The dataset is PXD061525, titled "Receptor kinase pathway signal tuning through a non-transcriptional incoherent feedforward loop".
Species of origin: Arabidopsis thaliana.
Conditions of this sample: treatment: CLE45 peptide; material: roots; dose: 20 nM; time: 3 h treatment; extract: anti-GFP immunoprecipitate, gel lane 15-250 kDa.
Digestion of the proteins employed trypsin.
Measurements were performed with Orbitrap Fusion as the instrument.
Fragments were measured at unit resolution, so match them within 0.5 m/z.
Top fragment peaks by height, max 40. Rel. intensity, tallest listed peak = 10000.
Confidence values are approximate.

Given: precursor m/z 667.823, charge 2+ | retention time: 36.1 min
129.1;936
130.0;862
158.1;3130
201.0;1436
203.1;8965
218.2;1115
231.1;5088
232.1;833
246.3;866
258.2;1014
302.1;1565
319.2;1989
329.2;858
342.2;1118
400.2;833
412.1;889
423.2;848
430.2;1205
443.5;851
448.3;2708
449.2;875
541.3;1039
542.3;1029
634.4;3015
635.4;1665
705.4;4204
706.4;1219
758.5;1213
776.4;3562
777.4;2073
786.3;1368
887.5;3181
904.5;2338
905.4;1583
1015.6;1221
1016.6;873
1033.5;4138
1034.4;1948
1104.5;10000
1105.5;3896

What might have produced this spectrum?
MVAEQAAWETAK (99%)

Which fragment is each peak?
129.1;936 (y1-H2O)
130.0;862 (?)
158.1;3130 (?)
201.0;1436 (y2-NH3)
203.1;8965 (a2)
218.2;1115 (y2)
231.1;5088 (b2)
232.1;833 (?)
246.3;866 (?)
258.2;1014 (?)
302.1;1565 (b3)
319.2;1989 (y3)
329.2;858 (?)
342.2;1118 (?)
400.2;833 (?)
412.1;889 (?)
423.2;848 (?)
430.2;1205 (y4-H2O)
443.5;851 (?)
448.3;2708 (y4)
449.2;875 (y4 isotope)
541.3;1039 (b5-H2O)
542.3;1029 (?)
634.4;3015 (y5)
635.4;1665 (y5 isotope)
705.4;4204 (y6)
706.4;1219 (y6 isotope)
758.5;1213 (y7-H2O)
776.4;3562 (y7)
777.4;2073 (y7 isotope)
786.3;1368 (?)
887.5;3181 (b8)
904.5;2338 (y8)
905.4;1583 (y8 isotope)
1015.6;1221 (?)
1016.6;873 (?)
1033.5;4138 (y9)
1034.4;1948 (y9 isotope)
1104.5;10000 (y10)
1105.5;3896 (y10 isotope)

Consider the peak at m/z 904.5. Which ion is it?
For m/z 904.5, the assignment is y8: the last 8 residues (QAAWETAK), charge 1+.

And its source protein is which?
Cinnamoyl-CoA reductase 1 (CCR1, Q9S9N9), residues 166 to 177 (not unique: other genes encoding it, 2).